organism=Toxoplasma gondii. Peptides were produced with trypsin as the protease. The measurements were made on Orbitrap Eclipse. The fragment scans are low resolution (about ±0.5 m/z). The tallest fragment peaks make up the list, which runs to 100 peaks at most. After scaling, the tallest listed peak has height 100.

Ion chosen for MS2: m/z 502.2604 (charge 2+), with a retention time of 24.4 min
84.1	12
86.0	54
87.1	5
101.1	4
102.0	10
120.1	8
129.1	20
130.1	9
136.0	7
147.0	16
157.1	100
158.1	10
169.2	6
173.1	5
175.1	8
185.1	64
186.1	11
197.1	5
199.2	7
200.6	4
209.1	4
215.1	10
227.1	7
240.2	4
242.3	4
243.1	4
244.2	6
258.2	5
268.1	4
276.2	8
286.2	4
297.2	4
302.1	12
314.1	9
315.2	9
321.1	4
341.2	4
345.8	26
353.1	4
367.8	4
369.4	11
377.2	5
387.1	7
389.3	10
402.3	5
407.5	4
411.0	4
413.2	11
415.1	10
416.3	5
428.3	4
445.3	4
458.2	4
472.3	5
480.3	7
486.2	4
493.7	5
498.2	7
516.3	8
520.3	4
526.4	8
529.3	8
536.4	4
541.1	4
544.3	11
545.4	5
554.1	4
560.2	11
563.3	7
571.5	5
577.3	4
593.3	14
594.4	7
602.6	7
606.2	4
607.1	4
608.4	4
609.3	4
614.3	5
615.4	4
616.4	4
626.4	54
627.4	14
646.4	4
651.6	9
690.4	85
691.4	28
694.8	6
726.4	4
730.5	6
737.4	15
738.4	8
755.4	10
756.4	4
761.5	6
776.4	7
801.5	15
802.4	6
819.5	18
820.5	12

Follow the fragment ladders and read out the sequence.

For the precursor at m/z 502.2604 in charge state 2+, the neutral mass is 1002.506 Da.

y ladder (C-terminus first), start = water + proton (19.018):
y1 147.0: +128.0 = K/Q
y2 276.2: +129.2 = E
y3 389.3: +113.1 = L/I
y4 536.4: +147.1 = a mass that would fit F, or M(+15.99)
y5 593.3: +56.9 = G
y6 690.4: +97.1 = P
y7 819.5: +129.1 = E
From the final y ion to the full peptide (MH+): 184.0 = a gap that fits A + L/I, or P + S (order open)

b series read N-terminus first; origin at a proton (1.007):
b2 185.1: +184.1 = a gap that fits A + L/I, or P + S (order open)
b3 314.1: +129.0 = E

Result: <gap 184.1>EPG<gap 147.1>LE(K/Q), incomplete where a mass is shown. Any L could be I.

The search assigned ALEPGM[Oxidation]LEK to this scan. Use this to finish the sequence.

AL weighs 184.121, for the gap of 184.1.
M[Oxidation] weighs 147.035, for the gap of 147.1.
Its calculated mass is 1002.506 Da, and the precursor gives 1002.506.

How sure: very high, 99%
Fragment ions: 157.1 -> a2; 690.4 -> y6; 185.1 -> b2; 86.0 -> imm L/I; 691.4 -> y6 isotope; 345.8 -> y6++; 129.1 -> y1-H2O; 819.5 -> y7; 147.0 -> y1; 593.3 -> y5; 820.5 -> y7 isotope; 389.3 -> y3; 314.1 -> b3; 276.2 -> y2; 594.4 -> y5 isotope; 286.2 -> a3; 536.4 -> y4